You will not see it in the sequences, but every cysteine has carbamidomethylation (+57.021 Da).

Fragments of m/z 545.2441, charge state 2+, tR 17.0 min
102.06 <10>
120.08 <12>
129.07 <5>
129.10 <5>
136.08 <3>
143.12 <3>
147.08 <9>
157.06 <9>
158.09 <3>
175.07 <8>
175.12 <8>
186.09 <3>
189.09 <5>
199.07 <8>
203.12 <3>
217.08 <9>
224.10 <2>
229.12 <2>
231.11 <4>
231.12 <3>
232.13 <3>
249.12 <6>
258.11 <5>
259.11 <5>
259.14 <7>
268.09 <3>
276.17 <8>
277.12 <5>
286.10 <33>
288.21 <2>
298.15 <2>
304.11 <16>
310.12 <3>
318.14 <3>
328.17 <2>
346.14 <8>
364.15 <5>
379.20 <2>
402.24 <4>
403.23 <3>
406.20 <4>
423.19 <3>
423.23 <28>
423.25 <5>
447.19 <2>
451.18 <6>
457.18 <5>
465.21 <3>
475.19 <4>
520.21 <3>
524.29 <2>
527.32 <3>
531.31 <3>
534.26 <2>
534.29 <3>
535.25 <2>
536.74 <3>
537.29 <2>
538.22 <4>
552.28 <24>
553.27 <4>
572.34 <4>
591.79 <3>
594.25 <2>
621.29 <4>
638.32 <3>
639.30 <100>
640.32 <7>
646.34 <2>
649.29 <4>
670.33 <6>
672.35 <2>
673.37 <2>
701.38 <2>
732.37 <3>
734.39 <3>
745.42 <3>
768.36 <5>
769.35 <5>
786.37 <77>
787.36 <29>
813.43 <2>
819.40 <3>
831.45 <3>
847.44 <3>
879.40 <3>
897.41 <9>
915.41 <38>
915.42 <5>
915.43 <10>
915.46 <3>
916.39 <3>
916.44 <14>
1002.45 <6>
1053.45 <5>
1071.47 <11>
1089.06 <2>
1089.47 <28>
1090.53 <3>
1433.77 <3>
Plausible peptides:
#1 SSEFSEFTR | 0.99
Calculated monoisotopic mass: 1088.4775 Da
Cleavages seen: 8 of 8
Source protein: Major egg antigen (TcWFU_009248, A0ABR4QI09)
Position in protein: 483-491
Measured neutral mass: 1088.474 Da
Stretches of unproven order: none
Explained peaks: 175.12 (y1), 276.17 (y2), 423.23 (y3), 552.28 (y4), 639.30 (y5), 786.37 (y6), 915.42 (y7), 1002.45 (y8), 175.07 (b2), 304.11 (b3), 451.18 (b4), 538.22 (b5), 158.09 (y1-NH3), 259.14 (y2-NH3), 406.20 (y3-NH3), 535.25 (y4-NH3), 621.29 (y5-H2O), 768.36 (y6-H2O), 769.35 (y6-NH3), 897.41 (y7-H2O), 157.06 (b2-H2O), 286.10 (b3-H2O), 520.21 (b5-H2O), 147.08 (a2), 423.19 (a4), 536.74 (precursor-NH3++), 249.12 (internal FT), 259.11 (internal EF-H2O), 277.12 (internal EF), 346.14 (internal SEF-H2O), 364.15 (internal SEF), 120.08 (imm. F)

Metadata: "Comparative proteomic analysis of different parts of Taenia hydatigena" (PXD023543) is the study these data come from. Sample source (organism): Taenia hydatigena. Cleavage enzyme: trypsin. Data were collected on TripleTOF 5600.